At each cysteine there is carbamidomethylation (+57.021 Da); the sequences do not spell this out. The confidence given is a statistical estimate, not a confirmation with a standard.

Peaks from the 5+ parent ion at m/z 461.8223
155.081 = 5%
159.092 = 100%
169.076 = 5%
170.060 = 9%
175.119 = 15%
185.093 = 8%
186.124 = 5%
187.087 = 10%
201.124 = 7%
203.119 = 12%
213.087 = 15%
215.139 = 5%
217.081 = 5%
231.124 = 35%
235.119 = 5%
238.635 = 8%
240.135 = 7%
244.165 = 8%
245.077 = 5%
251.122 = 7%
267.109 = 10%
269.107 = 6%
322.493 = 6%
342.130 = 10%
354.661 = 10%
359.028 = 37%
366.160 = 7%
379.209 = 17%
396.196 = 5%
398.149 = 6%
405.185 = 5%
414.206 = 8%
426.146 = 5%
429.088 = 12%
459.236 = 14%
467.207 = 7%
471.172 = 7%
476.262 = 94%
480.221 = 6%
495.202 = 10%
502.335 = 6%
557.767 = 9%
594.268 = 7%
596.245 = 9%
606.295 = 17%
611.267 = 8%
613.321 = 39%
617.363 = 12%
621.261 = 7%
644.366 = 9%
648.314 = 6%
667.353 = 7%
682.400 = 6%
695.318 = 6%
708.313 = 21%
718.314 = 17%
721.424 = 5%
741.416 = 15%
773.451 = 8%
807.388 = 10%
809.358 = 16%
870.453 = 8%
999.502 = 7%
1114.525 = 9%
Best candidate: TPMHEVNVWPDEEKHPGFR (confidence 99%)
Mods: none
Molecular formula: C103H149N29O30S
Monoisotopic mass: 2304.0746 Da
Mass error: +0.2 ppm
Backbone bonds with an ion: 13 of 18
Organism: Madurella mycetomatis
Ion assignments: [(175.119, "y1 +R"), (379.209, "y3 +GF"), (476.262, "y4 +P"), (238.635, "y4^2"), (613.321, "y5 +H"), (741.416, "y6 +K"), (870.453, "y7 +E"), (999.502, "y8 +E"), (1114.525, "y9 +D"), (557.767, "y9^2"), (606.295, "y10^2 +P"), (467.207, "b4"), (596.245, "b5 +E"), (695.318, "b6 +V"), (809.358, "b7 +N"), (405.185, "b7^2"), (718.314, "b12^2"), (459.236, "y4-17"), (155.081, "int. PG"), (185.093, "int. PD-28"), (213.087, "int. PD"), (217.081, "int. DE-28"), (235.119, "int. HP"), (245.077, "int. DE"), (267.109, "int. HE"), (269.107, "int. MH"), (342.130, "int. PDE"), (366.160, "int. PMH"), (398.149, "int. MHE"), (471.172, "int. PDEE"), (480.221, "int. HEVN"), (495.202, "int. PMHE"), (594.268, "int. PMHEV"), (708.313, "int. PMHEVN"), (159.092, "Imm-W")]

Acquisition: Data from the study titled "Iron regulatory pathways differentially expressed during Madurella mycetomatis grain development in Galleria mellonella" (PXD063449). The sample comes from Madurella mycetomatis. The sample: strain: MM55; material: mycelia; treatment: iron limitation; time: 7 days; medium: iron-deplete yeast nitrogen base with glucose and glutamine, pH 6.5; extract: SDS lysate, FASP tryptic digest. Digest: trypsin. Peptides were fragmented with HCD and the spectra were recorded on Q Exactive.